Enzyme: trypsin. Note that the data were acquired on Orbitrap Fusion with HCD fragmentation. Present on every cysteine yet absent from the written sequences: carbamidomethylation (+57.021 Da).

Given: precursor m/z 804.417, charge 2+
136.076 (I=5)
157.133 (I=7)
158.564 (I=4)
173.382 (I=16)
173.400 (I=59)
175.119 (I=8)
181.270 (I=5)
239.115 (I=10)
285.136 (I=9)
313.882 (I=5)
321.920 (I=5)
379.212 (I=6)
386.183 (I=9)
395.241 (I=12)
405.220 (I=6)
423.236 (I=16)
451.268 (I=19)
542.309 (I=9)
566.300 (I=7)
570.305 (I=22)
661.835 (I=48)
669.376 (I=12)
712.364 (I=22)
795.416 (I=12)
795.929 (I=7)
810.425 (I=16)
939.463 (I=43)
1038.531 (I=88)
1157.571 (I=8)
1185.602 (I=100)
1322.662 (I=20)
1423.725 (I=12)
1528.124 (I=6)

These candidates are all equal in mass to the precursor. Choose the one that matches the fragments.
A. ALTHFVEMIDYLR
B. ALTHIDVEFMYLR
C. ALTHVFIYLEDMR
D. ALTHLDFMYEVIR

Selected: A, ALTHFVEMIDYLR.

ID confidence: 99%
Interpreted peaks: immonium Y (136.076), a2 (157.133), y1 (175.119), int TH (239.115), int HF (285.136), int THF (386.183), a4 (395.241), b4 (423.236), y3 (451.268), a5 (542.309), y4 (566.300), b5 (570.305), y10^2 (661.835), b6 (669.376), y11^2 (712.364), parent-18^2 (795.416), y6 (810.425), y7 (939.463), y8 (1038.531), b10 (1157.571), y9 (1185.602), y10 (1322.662)